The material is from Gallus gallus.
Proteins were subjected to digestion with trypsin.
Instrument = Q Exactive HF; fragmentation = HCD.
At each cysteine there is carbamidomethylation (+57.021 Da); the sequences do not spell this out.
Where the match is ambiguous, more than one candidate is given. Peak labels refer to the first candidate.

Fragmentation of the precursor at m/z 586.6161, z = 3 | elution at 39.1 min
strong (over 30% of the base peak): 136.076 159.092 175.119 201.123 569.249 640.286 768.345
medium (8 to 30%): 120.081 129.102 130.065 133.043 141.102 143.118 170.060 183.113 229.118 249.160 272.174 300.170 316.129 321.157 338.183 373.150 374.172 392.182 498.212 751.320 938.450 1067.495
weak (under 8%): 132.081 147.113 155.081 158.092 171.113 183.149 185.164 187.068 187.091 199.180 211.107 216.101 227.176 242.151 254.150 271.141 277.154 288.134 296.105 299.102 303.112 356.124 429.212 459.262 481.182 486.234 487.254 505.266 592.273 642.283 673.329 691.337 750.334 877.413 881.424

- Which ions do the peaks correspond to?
  175.119 y1 +R | 338.183 y2 +Y | 498.212 y3 +C | 569.249 y4 +A | 640.286 y5 +A | 768.345 y6 +Q | 881.424 y7 +I | 938.450 y8 +G | 1067.495 y9 +E | 229.118 b2 +EV | 392.182 b3 +Y | 505.266 b4 +L | 877.413 b7 +WEG | 158.092 y1-NH3 | 321.157 y2-NH3 | 481.182 y3-NH3 | 751.320 y6-NH3 | 211.107 b2-H2O | 374.172 b3-H2O | 487.254 b4-H2O | 673.329 b5-H2O | 201.123 a2 | 143.118 internal GI-CO | 171.113 internal GI | 242.151 internal IQ | 249.160 internal YL-CO | 271.141 internal QAA | 272.174 internal LW-CO | 277.154 internal YL | 288.134 internal WE-CO | 300.170 internal LW | 303.112 internal AAC | 316.129 internal WE | 373.150 internal WEG | 429.212 internal LWE | 486.234 internal LWEG | 592.273 internal YLWE | 133.043 imm. C(cam) | 136.076 imm. Y | 159.092 imm. W

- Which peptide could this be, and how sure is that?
  EVYLWEGIQAACYR
Match confidence: 0.99
Lower-ranked matches: -